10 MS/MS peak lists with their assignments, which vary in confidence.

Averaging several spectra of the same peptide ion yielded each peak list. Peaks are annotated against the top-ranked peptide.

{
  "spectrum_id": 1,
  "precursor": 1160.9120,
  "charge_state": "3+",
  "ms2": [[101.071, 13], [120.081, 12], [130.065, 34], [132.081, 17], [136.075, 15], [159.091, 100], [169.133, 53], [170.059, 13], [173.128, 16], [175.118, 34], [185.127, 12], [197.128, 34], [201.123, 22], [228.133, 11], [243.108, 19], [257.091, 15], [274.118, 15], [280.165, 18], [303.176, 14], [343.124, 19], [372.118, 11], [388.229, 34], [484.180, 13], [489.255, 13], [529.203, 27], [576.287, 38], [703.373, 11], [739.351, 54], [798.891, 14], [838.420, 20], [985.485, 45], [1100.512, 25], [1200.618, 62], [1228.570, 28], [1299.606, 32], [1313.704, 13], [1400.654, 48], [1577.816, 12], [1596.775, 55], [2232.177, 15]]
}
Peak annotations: y1 +R at 175.118, y2 +Q at 303.176, y3 +W at 489.255, y4 +S at 576.287, y5 +Y at 739.351, y6 +V at 838.420, y7 +F at 985.485, y8 +D at 1100.512, y9 +Q at 1228.570, y10 +A at 1299.606, y11 +T at 1400.654, y13 +PV at 1596.775, y13++ at 798.891, b10-H2O at 1200.618, internal PV-CO at 169.133, internal VT-CO at 173.128, internal PV at 197.128, internal VT at 201.123, internal SW at 274.118, Imm-Q at 101.071, Imm-F at 120.081, Imm-Y at 136.075, Imm-W at 159.091
Putative IDs:
1. IWTFTLRDNAK(+8.01)WADGTPVTAQDFVYSWQR (prob. 90%)
Formula: C155[13C]6H230N40[15N]2O45 | Bond coverage: 12 of 28 | Protein match: Periplasmic murein peptide-binding protein MppA (mppA, P77348) | Protein positions: 93-121

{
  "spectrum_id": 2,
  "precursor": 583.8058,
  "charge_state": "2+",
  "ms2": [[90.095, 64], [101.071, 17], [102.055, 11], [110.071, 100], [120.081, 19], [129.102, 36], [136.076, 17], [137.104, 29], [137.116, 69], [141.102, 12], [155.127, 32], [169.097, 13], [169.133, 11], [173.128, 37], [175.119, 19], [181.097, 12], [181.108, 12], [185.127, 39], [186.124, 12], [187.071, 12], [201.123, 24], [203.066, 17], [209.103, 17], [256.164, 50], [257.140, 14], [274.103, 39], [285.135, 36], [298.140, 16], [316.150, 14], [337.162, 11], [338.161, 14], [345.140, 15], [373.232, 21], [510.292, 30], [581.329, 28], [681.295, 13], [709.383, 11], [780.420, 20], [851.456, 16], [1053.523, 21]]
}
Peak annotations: y1 +K(+8.01) at 155.127, y3 +FA at 373.232, y4 +H at 510.292, y5 +A at 581.329, y6 +Q at 709.383, y7 +A at 780.420, y8 +A at 851.456, y10 +SD at 1053.523, b2 +IS at 201.123, b3 +D at 316.150, y1-H2O at 137.116, b3-H2O at 298.140, a2 at 173.128, internal SDA at 274.103, internal QAH at 337.162, internal SDAA at 345.140, Imm-Q at 101.071, Imm-H at 110.071, Imm-F at 120.081
Putative IDs:
1. ISDAAQAHFAK(+8.01) (prob. 99%)
Formula: C45[13C]6H79N13[15N]2O16 | Bond coverage: 9 of 10 | Protein match: Fe/S biogenesis protein NfuA (nfuA, P63020) | Protein positions: 4-14

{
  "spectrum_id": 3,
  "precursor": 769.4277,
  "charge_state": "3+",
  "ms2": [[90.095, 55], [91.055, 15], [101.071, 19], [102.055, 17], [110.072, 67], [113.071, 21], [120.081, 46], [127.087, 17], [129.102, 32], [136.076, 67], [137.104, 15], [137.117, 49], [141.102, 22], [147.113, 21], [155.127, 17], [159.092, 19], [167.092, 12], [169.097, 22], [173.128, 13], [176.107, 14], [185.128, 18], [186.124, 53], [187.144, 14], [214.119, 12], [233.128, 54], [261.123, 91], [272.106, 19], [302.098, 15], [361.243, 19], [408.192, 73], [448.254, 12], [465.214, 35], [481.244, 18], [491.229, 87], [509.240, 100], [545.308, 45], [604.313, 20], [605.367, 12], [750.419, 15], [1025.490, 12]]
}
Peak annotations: y1 +K(+8.01) at 155.127, b2 +NV at 214.119, y1-H2O at 137.117, a2 at 186.124, Imm-E at 102.055, Imm-H at 110.072
Putative IDs:
1. NVDDALK(+8.01)NPNVTSVEHVVVLK(+8.01) (prob. 60%)

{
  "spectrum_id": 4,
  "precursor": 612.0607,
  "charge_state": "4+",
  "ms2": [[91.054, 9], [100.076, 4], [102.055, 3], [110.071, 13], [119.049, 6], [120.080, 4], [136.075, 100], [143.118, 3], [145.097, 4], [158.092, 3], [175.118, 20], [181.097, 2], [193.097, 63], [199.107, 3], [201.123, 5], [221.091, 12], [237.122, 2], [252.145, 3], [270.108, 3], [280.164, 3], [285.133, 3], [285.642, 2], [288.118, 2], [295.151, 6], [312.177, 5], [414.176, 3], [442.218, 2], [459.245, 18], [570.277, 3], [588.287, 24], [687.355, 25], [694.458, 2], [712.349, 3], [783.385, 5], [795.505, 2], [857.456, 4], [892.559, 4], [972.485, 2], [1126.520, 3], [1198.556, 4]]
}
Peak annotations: y1 +R at 175.118, y2 +H at 312.177, y3 +F at 459.245, y4 +E at 588.287, y5 +V at 687.355, y7 +GI at 857.456, y8 +D at 972.485, y1-NH3 at 158.092, y2-NH3 at 295.151, y3-NH3 at 442.218, y4-H2O at 570.277, y4-H2O++ at 285.642, internal GY-CO at 193.097, internal VT at 201.123, internal GY at 221.091, internal FH at 285.133, internal EFH at 414.176, Imm-E at 102.055, Imm-H at 110.071, Imm-F at 120.080, Imm-Y at 136.075
Putative IDs:
1. K(+8.01)GYVTDIEM(+15.99)IGIEDGIVEFHR (prob. 90%)
Formula: C102[13C]6H169N25[15N]2O35S | Bond coverage: 7 of 20

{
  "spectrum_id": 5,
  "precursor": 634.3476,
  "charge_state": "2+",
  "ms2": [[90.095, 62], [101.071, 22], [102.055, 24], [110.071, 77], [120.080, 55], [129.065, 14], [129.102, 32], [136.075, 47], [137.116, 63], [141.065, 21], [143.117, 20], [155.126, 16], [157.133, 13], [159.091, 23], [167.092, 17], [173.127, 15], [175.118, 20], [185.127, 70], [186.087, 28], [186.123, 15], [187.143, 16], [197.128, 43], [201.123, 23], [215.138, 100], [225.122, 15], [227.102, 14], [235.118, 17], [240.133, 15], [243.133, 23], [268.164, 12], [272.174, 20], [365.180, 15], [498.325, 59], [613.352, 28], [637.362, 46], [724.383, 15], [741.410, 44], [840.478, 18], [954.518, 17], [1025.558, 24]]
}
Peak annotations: y1 +R(+10.01) at 185.127, y4 +LTV at 498.325, y5 +D at 613.352, y6 +Q at 741.410, y7 +V at 840.478, y8 +N at 954.518, y9 +A at 1025.558, b2 +EL at 243.133, y6-NH3 at 724.383, b2-H2O at 225.122, a1 at 102.055, a2 at 215.138, Imm-Q at 101.071
Putative IDs:
1. ELANVQDLTVR(+10.01) (prob. 99%)
Formula: C47[13C]6H92N12[15N]4O19 | Bond coverage: 7 of 10 | Protein match: Ribose import binding protein RbsB (rbsB, P02925) | Protein positions: 71-81

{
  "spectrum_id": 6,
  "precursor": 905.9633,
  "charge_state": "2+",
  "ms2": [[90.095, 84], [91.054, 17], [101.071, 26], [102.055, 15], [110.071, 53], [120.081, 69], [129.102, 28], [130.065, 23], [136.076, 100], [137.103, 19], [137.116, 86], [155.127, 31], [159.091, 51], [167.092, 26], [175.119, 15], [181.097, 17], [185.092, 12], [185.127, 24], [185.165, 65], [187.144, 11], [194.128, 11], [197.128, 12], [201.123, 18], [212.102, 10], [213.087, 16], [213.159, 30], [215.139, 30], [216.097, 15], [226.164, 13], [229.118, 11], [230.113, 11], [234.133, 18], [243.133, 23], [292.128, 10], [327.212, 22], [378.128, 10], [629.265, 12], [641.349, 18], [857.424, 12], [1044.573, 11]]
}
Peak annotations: y1 +K(+8.01) at 155.127, y2 +A at 226.164, y3 +T at 327.212, y5 +WQ at 641.349, y7 +TD at 857.424, b2 +IV at 213.159, y1-H2O at 137.116, a2 at 185.165, internal FDD at 378.128, Imm-Q at 101.071, Imm-F at 120.081, Imm-W at 159.091
Putative IDs:
1. IVFDDK(+8.01)DITDWQTAK(+8.01) (prob. 90%)
Formula: C69[13C]12H123N15[15N]4O27 | Bond coverage: 6 of 14 | Protein match: High-affinity branched-chain amino acid transport ATP-binding protein LivF (livF, P22731) | Protein positions: 62-76

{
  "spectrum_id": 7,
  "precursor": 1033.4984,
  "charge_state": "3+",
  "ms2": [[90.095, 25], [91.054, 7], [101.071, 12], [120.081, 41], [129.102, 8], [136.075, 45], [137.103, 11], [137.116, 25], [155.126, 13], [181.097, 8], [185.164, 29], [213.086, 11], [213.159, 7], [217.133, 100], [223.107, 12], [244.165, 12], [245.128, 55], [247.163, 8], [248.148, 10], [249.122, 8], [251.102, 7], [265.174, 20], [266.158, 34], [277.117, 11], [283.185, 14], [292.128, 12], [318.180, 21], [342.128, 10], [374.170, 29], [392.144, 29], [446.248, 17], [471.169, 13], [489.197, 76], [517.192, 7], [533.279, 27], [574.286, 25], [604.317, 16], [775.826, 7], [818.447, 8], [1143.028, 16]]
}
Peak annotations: y1 +K(+8.01) at 155.126, y2 +Q at 283.185, y3 +Y at 446.248, y4 +S at 533.279, y5 +A at 604.317, y7 +TL at 818.447, y20++ at 1143.028, b2 +LV at 213.159, y1-H2O at 137.116, y2-H2O at 265.174, y2-NH3 at 266.158, a2 at 185.164, internal PDE at 342.128, internal PFE at 374.170, internal FED at 392.144, internal PDEE at 471.169, internal PFED at 489.197, Imm-Q at 101.071, Imm-F at 120.081, Imm-Y at 136.075
Putative IDs:
1. LVPFEDLPDEEVGSR(+10.01)ELDDDTLASYQK(+8.01) (prob. 90%)
Formula: C122[13C]12H206N26[15N]6O51 | Bond coverage: 8 of 26 | Protein match: Glutamate synthase [NADPH] large chain (gltB, P09831) | Protein positions: 433-459

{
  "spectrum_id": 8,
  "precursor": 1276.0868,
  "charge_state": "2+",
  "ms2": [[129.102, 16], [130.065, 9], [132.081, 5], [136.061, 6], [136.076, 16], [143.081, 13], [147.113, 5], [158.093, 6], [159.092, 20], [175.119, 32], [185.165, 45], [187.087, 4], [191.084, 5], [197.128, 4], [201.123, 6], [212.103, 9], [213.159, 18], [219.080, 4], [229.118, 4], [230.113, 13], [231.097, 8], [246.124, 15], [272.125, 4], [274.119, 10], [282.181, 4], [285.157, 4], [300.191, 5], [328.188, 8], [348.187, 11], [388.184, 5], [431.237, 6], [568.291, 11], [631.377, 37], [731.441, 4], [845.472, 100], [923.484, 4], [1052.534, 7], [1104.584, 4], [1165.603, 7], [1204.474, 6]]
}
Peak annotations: y1 +R at 175.119, y3 +QQ at 431.237, y4 +H at 568.291, y7 +QNL at 923.484, y8 +E at 1052.534, y9 +L at 1165.603, b2 +AA at 143.081, b3 +S at 230.113, y1-NH3 at 158.093, b3-H2O at 212.103, Imm-Y at 136.076
Putative IDs:
1. AASM(+15.99)ITESQC(+57.02)YQLEQNLHQQR (prob. 90%)
Formula: C104H167N33O38S2 | Bond coverage: 8 of 20 | Protein match: HTH-type transcriptional repressor RspR (rspR, P0ACM2) | Protein positions: 101-121

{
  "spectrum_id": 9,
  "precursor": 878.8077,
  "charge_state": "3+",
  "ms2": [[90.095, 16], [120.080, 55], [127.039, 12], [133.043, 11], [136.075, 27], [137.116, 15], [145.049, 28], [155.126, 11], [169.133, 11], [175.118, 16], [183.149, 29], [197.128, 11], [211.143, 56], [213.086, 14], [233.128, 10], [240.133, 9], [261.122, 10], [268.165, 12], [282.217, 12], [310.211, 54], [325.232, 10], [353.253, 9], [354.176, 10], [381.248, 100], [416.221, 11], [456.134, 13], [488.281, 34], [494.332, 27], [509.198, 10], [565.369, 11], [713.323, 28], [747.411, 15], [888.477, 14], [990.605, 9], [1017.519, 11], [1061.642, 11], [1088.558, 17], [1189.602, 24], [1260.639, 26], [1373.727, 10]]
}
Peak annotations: y1 +R at 175.118, y4 +AIE at 488.281, y8 at 888.477, y9 +E at 1017.519, y10 +A at 1088.558, y11 +T at 1189.602, y12 +A at 1260.639, y13 +L at 1373.727
Putative IDs:
1. PEIDGSR(+10.01)RLGVALATAESVVDAIER (prob. 90%)
Formula: C105[13C]6H190N30[15N]4O39 | Bond coverage: 8 of 24 | Protein match: Formate-dependent phosphoribosylglycinamide formyltransferase (purT, P33221) | Protein positions: 356-380

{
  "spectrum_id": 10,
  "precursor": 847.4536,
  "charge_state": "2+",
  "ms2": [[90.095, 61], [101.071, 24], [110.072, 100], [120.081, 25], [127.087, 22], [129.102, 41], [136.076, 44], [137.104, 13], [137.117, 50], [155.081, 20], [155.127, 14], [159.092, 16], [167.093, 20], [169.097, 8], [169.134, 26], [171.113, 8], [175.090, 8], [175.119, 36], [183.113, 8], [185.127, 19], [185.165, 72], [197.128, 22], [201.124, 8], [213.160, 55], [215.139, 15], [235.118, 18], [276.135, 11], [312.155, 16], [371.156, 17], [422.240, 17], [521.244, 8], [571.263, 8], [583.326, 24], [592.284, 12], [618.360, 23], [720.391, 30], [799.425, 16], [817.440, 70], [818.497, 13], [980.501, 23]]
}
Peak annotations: y1 +K(+8.01) at 155.127, y6 at 583.326, y7 +H at 720.391, y8 +P at 817.440, y9 +Y at 980.501, b2 +LV at 213.160, y1-H2O at 137.117, y8-H2O at 799.425, a2 at 185.165, internal VA at 171.113, internal TI-H2O at 197.128, internal TI at 215.139, internal PH at 235.118, internal PHTGQ at 521.244, internal PHTGQA at 592.284, Imm-Q at 101.071, Imm-H at 110.072, Imm-Y at 136.076
Putative IDs:
1. LVATDTIYPHTGQAAK(+8.01) (prob. 90%)
Formula: C69[13C]6H120N18[15N]2O24 | Bond coverage: 6 of 15 | Protein match: Protein YhgF (yhgF, P46837) | Protein positions: 351-366

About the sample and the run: The sample was prepared from Escherichia coli. The fragmentation method was HCD.